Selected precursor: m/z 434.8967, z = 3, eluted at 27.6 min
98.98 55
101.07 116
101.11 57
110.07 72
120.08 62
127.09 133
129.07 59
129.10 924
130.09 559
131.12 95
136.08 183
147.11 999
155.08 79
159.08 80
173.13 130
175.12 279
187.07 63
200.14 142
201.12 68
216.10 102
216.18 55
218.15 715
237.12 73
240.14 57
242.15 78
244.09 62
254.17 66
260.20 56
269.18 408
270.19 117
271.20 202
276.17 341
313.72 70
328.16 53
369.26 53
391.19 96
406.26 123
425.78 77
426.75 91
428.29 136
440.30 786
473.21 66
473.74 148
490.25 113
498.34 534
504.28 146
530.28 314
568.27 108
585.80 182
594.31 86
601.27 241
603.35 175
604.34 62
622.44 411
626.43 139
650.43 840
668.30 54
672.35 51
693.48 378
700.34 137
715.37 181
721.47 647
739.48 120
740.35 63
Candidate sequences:
1. SRNDQVVLDTR [90%]
Mods: none
Elemental formula: C52H91N19O20
Calculated monoisotopic mass: 1301.6688 Da
Matched intensity: 15%
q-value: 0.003
Species: Ectocarpus siliculosus
Precursor neutral mass: 1301.668 Da
Annotated peaks:
101.07	imm(Q)
175.12	y1
276.17	y2
391.19	y3
473.21	b4
504.28	y4
530.28	y9++
601.27	b5
603.35	y5
700.34	b6
Probable second peptide in the scan: RVLAPLAK [z=2] - y1 147.11, y2 218.15, b3 369.26, y4 428.29, b4 440.30, b6 650.43, b7 721.47

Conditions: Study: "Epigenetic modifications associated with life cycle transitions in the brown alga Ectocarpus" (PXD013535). The origin of the sample is Ectocarpus siliculosus. Sample details: strain: Ec32; material: histones from isolated nuclei; extract: acid-extracted histones, SDS-PAGE gel band, protease digest. Cleaved with trypsin. MS/MS on Q Exactive HF-X, fragmentation by HCD.